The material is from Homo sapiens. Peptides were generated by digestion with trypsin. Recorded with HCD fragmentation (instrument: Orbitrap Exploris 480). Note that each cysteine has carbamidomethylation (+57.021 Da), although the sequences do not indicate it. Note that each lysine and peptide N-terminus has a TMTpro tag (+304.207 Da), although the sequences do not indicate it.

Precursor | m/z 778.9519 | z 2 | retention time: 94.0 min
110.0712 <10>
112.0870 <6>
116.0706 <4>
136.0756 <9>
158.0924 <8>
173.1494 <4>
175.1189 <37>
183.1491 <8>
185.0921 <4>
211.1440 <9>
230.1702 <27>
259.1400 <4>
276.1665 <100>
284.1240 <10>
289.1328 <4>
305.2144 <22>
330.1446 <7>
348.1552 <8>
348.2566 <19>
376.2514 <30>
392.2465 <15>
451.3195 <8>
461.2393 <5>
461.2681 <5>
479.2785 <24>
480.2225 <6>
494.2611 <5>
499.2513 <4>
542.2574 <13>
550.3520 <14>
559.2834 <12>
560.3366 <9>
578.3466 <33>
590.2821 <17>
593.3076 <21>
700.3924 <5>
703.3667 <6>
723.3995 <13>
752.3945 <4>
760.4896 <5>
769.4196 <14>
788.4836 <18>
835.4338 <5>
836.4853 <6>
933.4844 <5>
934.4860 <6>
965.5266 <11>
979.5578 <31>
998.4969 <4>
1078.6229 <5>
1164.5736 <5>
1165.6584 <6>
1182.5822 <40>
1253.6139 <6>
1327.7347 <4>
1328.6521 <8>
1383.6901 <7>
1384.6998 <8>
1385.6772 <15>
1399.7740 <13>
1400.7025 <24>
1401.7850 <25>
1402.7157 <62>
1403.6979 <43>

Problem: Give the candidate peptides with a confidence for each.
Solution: SSVPIPIPADTR (99%)

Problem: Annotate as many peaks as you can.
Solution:
ion	m/z
y2+	276.17
y1+	175.12
b3+	578.35
y9+	979.56
b2+	479.28
whole tag	305.21
b5+	788.48
b1+	392.25
y7+	769.42
a3+	550.35
y5-NH3+	542.26
y5+	559.28
internal PAD	284.12
b3-H2O+	560.34
y1-NH3+	158.09
imm(R-NH3)	112.09
y11+	1165.66
b2-H2O+	461.27
y10+	1078.62
a5+	760.49
internal PIPAD	494.26
y7-NH3+	752.39
y2-NH3+	259.14
Probable co-eluting peptide: APSYLEISSMR, 2+, precursor 779.42. Ions: y4+ 480.22, y5+ 593.31, b4+ 723.40, y7+ 835.43, b5+ 836.49, b6+ 965.53, y8+ 998.50, y10+ 1182.58